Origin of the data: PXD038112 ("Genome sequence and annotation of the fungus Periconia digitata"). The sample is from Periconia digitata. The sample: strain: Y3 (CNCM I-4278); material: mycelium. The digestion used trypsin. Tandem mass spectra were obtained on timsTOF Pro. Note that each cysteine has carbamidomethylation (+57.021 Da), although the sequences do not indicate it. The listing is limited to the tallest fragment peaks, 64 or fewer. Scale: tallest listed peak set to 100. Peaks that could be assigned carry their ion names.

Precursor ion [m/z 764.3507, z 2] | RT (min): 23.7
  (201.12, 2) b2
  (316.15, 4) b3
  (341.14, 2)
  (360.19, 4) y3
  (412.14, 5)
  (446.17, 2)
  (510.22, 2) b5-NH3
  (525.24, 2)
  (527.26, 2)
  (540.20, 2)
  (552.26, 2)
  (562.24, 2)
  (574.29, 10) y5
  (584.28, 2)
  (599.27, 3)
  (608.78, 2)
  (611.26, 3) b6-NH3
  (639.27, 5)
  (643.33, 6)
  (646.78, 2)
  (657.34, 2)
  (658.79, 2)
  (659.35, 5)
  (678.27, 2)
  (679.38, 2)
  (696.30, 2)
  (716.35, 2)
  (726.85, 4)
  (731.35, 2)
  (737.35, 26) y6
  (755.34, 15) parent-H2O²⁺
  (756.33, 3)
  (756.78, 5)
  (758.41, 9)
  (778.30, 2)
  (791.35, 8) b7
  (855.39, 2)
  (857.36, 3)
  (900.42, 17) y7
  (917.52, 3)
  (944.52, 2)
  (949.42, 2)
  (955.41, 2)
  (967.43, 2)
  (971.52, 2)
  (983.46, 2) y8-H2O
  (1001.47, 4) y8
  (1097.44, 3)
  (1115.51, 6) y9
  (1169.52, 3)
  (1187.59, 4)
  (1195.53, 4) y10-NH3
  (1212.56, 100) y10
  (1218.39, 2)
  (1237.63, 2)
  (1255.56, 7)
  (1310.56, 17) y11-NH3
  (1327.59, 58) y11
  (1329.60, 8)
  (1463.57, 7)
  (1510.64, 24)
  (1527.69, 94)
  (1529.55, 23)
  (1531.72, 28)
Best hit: SIDPNTYYDVGQR, 0.99
Modified residues: none
Theoretical neutral mass: 1526.7001 Da
Share of listed intensity explained: 48%
Bonds covered: 8 of 12
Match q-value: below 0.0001
From protein: C2H2-type domain-containing protein (PDIGIT_LOCUS6155, A0A9W4UD08)
Residues: 247-259
Organism: Periconia digitata
Measured neutral mass: 1526.687 Da
Stretches of unproven order: S1-I2, D9-V10, G11-R13